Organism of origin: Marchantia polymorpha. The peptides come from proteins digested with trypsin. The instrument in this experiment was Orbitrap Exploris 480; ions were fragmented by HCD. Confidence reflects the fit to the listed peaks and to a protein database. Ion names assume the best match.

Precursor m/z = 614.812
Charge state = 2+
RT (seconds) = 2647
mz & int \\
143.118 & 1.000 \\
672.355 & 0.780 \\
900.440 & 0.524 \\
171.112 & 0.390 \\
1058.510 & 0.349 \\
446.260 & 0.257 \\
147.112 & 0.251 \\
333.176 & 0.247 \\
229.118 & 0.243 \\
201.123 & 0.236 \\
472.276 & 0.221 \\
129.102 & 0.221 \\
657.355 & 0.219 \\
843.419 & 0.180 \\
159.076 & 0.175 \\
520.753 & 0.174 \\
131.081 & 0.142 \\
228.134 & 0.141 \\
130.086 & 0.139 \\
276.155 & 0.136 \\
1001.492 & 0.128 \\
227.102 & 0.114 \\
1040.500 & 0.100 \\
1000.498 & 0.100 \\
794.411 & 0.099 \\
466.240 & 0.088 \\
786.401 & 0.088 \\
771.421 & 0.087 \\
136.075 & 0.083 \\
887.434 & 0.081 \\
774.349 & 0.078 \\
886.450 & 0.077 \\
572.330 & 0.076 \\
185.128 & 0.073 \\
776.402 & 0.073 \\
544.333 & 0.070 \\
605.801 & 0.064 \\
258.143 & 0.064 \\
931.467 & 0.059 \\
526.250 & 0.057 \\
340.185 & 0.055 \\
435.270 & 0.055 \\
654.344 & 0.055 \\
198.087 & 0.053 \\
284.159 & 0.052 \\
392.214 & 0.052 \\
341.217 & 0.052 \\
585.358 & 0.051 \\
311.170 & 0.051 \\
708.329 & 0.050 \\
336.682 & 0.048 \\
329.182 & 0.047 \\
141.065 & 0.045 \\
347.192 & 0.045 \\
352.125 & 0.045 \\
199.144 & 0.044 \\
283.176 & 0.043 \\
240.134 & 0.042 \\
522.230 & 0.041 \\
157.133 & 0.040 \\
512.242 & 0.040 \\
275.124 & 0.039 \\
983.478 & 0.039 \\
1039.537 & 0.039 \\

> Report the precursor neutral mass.
In daltons, 1227.609, from (m/z − 1.00728) × 2.

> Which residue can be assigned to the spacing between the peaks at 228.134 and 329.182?
The gap comes to 101.048. The residue that fits is threonine (T), residue mass 101.048.

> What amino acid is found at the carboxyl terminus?
K, lysine.

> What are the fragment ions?
147.11 → y_1
276.16 → y_2
333.18 → y_3
446.26 → y_4
672.36 → y_6
336.68 → y_6(2+)
786.40 → y_7
843.42 → y_8
900.44 → y_9
1001.49 → y_10
1058.51 → y_11
171.11 → b_2
228.13 → b_3
329.18 → b_4
129.10 → y_1-H2O
130.09 → y_1-NH3
258.14 → y_2-H2O
654.34 → y_6-H2O
983.48 → y_10-H2O
1040.50 → y_11-H2O
520.75 → y_11-H2O(2+)
311.17 → b_4-H2O
143.12 → a_2
605.80 → parent-H2O(2+)
131.08 → internal GT-CO
141.07 → internal GT-H2O
159.08 → internal GT
227.10 → internal PE
340.19 → internal PEL
526.25 → internal PELGE

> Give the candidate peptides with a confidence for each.
  GLGTGGNPELGEK	99%

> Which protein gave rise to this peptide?
Uncharacterized protein (AXG93_1913s1900, A0A176WIQ3), residues 291 to 303; number of other genes with the same peptide: 1.

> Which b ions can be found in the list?
b2, b3 and b4.

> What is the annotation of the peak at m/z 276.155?
mz=276.155; ion=y_2; description=the last 2 residues (EK), charge 1+